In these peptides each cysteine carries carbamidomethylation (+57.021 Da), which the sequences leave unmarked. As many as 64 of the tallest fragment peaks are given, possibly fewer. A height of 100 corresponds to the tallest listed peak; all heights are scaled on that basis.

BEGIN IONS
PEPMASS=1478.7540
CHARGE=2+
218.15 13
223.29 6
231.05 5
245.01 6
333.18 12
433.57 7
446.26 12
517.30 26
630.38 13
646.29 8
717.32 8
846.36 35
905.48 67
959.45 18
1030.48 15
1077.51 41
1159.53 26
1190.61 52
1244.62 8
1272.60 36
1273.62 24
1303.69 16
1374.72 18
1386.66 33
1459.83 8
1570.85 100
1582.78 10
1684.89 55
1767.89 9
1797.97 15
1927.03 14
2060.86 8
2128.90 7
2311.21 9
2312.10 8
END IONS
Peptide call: MAGEKEAELAEINPVAILGDGSMLALDAK (secure)
Modified residues: none
Calculated mass: 2955.4933 Da
Precursor mass error: +0.0 ppm
Share of listed intensity explained: 88%
Cleavages seen: 18 of 28
Source protein: Succinyl-CoA ligase (ADP-forming) beta subunit (sucC, A0A060HDX2)
Location: 178-206
Organism: Nitrososphaera viennensis
Precursor neutral mass: 2955.493 Da
Interpreted peaks: 218.15 = y2; 333.18 = y3; 446.26 = y4; 517.30 = y5; 630.38 = y6; 646.29 = b6; 717.32 = b7; 846.36 = b8; 905.48 = y9; 959.45 = b9; 1030.48 = b10; 1077.51 = y11; 1159.53 = b11; 1190.61 = y12; 1244.62 = a12; 1272.60 = b12; 1303.69 = y13; 1374.72 = y14; 1386.66 = b13; 1570.85 = y16; 1582.78 = b15; 1684.89 = y17; 1797.97 = y18; 1927.03 = y19; 2311.21 = y23

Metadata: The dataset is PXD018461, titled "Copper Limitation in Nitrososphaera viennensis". The biological source of the sample is Nitrososphaera viennensis EN76. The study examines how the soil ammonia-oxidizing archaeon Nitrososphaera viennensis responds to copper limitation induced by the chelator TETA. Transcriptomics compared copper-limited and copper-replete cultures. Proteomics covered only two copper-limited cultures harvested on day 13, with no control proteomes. Recorded for this sample: strain: EN76; material: cells; treatment: copper limitation (TETA chelator); time: 13 days; extract: TRIzol protein extract. Proteins were subjected to digestion with trypsin. For these measurements the instrument was Q Exactive Plus. Charge deconvolution was applied to those fragments whose charge was readable.